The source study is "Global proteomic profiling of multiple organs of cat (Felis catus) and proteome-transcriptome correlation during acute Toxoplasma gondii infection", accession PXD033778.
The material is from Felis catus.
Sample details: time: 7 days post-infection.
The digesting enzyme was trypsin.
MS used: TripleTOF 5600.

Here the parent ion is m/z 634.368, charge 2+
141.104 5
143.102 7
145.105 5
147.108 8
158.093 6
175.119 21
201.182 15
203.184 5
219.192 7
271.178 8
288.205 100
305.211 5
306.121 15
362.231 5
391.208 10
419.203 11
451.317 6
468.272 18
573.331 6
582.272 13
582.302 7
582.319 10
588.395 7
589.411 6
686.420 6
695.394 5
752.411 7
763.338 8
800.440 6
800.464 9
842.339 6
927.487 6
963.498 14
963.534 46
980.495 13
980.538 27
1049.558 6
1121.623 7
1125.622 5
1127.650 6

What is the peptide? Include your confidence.
[iTRAQ8plex]-YNLGLDLR, probability 99%

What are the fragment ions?
y1-NH3 at 158.093, y1 at 175.119, y2-NH3 at 271.178, y2 at 288.205, tag ion at 305.211, b1 at 468.272, y5 at 573.331, b2 at 582.319, y6 at 686.420, b3 at 695.394, b4 at 752.411, y7 at 800.464, b6-NH3 at 963.498, b6 at 980.538

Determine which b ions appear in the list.
b1, b2, b3, b4 and b6.

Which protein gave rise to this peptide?
Glutamate dehydrogenase 1, mitochondrial (GLUD1, A0ABI7WMV6), residues 535 to 542.